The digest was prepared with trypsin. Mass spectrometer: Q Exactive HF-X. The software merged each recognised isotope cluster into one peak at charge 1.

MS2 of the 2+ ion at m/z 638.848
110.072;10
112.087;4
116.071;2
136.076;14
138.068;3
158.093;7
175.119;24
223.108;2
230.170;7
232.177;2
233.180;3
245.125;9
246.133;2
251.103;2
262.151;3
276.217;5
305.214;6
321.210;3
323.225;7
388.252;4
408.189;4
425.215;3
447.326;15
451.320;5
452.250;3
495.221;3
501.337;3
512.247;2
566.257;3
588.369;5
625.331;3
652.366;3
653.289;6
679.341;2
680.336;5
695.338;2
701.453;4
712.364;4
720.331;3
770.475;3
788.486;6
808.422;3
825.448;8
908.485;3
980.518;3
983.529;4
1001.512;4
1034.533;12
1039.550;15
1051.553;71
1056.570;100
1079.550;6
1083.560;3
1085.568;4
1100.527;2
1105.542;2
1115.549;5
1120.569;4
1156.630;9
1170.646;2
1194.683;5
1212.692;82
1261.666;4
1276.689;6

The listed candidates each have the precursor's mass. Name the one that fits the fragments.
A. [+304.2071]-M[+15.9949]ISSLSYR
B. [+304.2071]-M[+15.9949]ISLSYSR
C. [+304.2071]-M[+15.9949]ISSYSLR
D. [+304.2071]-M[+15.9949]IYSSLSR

Choice B, [+304.2071]-M[+15.9949]ISLSYSR. How many b and y ions does each candidate match? 7 for A, 9 for B, 6 for C and 5 for D.

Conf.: near certain
Peaks accounted for:
| m/z | ion |
|---|---|
| 112.087 | immonium R-NH3 |
| 136.076 | immonium Y |
| 158.093 | y1-NH3 |
| 175.119 | y1 |
| 245.125 | y2-NH3 |
| 262.151 | y2 |
| 305.214 | tag ion |
| 408.189 | y3-NH3 |
| 425.215 | y3 |
| 452.250 | b1 |
| 495.221 | y4-NH3 |
| 501.337 | b2-CH4SO |
| 512.247 | y4 |
| 588.369 | b3-CH4SO |
| 625.331 | y5 |
| 652.366 | b3 |
| 695.338 | y6-NH3 |
| 701.453 | b4-CH4SO |
| 712.364 | y6 |
| 788.486 | b5-CH4SO |
| 808.422 | y7-NH3 |
| 825.448 | y7 |
| 1276.689 | precursor |